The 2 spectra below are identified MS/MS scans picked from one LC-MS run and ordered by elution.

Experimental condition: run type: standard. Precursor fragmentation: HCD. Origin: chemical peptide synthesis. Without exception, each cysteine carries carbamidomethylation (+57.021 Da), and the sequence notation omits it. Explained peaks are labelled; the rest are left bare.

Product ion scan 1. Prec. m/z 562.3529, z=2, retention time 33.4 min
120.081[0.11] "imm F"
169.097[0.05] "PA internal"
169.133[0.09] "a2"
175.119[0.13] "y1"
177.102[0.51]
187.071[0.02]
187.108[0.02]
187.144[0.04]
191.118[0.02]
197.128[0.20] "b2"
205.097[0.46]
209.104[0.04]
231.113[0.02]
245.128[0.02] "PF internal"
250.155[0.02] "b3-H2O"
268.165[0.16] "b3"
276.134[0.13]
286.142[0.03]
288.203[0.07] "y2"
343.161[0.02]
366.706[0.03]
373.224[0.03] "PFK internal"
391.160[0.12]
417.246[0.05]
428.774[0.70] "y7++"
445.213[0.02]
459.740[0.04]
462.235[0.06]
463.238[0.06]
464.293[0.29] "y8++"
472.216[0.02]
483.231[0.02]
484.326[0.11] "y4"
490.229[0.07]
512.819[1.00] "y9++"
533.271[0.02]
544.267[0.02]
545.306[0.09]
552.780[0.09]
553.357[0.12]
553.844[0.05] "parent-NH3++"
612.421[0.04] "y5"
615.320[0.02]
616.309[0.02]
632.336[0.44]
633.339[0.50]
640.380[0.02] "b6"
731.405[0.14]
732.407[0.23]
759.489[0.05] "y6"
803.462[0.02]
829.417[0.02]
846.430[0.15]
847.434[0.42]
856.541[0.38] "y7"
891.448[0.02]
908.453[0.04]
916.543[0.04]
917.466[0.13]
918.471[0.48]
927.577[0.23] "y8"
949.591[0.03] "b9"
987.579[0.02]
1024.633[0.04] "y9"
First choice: VPAPFKPVIR
Estimated confidence: 99%
Formula: C55H90N14O11; Mass error: -0.1 ppm; Precursor neutral mass: 1122.691 Da

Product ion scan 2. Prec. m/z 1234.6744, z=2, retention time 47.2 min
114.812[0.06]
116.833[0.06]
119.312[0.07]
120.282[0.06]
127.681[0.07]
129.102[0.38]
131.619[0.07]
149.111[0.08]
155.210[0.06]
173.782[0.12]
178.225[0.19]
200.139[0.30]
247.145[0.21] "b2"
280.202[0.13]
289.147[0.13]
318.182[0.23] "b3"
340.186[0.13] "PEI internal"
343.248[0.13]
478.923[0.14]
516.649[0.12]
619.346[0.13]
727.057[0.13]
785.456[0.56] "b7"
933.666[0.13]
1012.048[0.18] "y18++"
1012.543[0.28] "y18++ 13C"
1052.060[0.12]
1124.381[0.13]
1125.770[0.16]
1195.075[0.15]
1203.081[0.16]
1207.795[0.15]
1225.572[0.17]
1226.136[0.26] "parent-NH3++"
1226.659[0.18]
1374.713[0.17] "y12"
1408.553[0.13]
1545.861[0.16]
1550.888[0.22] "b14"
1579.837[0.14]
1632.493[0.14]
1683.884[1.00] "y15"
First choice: VFAKPEIPVIVENNSTDVLVER
Estimated confidence: 90%
Formula: C111H182N28O35; Mass error: +0.8 ppm; Precursor neutral mass: 2467.334 Da